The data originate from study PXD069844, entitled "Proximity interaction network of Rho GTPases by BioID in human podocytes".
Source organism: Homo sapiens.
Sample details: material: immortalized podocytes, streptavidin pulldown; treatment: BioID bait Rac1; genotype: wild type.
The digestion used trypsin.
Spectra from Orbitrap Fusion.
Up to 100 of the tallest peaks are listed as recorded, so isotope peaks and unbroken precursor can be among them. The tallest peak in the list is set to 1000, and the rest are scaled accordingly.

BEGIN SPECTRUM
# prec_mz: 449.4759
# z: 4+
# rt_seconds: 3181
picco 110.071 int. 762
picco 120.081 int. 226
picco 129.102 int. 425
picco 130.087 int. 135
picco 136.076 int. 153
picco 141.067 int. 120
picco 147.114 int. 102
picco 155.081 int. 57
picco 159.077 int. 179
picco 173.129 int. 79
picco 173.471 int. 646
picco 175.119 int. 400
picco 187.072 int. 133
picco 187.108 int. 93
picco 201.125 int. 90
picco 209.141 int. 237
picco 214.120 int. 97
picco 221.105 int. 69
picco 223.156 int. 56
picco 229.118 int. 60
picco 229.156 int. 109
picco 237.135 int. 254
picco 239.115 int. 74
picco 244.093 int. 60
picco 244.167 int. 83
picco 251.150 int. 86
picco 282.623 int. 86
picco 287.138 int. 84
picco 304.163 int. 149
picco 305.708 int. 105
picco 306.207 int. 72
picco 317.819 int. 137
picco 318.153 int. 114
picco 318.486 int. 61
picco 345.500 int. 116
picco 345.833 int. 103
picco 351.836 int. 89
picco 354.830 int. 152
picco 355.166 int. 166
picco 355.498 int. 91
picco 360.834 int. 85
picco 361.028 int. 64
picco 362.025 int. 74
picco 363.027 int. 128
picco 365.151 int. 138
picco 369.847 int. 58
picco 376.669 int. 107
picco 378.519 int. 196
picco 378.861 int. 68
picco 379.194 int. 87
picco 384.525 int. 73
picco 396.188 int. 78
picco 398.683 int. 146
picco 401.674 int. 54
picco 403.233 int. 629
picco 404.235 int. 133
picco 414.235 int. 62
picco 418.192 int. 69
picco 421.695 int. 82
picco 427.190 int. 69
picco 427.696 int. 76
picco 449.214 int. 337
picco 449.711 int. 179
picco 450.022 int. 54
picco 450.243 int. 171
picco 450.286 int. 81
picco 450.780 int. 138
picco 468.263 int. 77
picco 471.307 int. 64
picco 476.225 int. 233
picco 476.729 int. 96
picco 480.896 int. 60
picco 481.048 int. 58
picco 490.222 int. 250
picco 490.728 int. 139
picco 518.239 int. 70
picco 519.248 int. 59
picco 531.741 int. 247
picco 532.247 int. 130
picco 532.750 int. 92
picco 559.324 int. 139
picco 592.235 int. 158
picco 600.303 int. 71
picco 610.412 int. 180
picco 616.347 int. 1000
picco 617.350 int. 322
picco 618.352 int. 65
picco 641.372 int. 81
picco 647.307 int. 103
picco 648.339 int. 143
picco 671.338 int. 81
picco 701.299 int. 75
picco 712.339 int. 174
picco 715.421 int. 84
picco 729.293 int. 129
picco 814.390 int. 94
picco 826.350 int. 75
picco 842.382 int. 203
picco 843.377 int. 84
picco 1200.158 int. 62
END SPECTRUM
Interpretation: HVC(cm)GHHLHTVGGVVER
Probability: 99%
Mods: carboxymethylation on C3; Calculated monoisotopic mass: 1793.8744 Da; Mass error: +0.1 ppm; Matched intensity: 46%; Cleavages seen: 12 of 15; Source protein: RELT-like protein 1 (RELL1, Q8IUW5); Residues: 174-189
Peak labels: 110.071 -> imm H, 173.129 -> int. TV-CO, 175.119 -> y1, 201.125 -> int. TV, 209.141 -> a2, 214.120 -> int. VGG, 221.105 -> int. HT-H2O, 223.156 -> int. HL-CO, 229.118 -> int. VE, 237.135 -> b2, 239.115 -> int. HT, 251.150 -> int. HL, 287.138 -> y2-NH3, 304.163 -> y2, 360.834 -> b9^3, 365.151 -> b6^2, 403.233 -> y3, 404.235 -> y3+i, 421.695 -> b7^2, 468.263 -> y9-H2O^2, 490.222 -> b8^2, 490.728 -> b8^2+i, 531.741 -> b9-H2O^2, 532.247 -> b9-H2O^2+i, 532.750 -> b9-H2O^2+2i, 559.324 -> y5, 592.235 -> b5, 616.347 -> y6, 617.350 -> y6+i, 618.352 -> y6+2i, 647.307 -> b12^2, 701.299 -> a6, 715.421 -> y7, 729.293 -> b6, 842.382 -> b7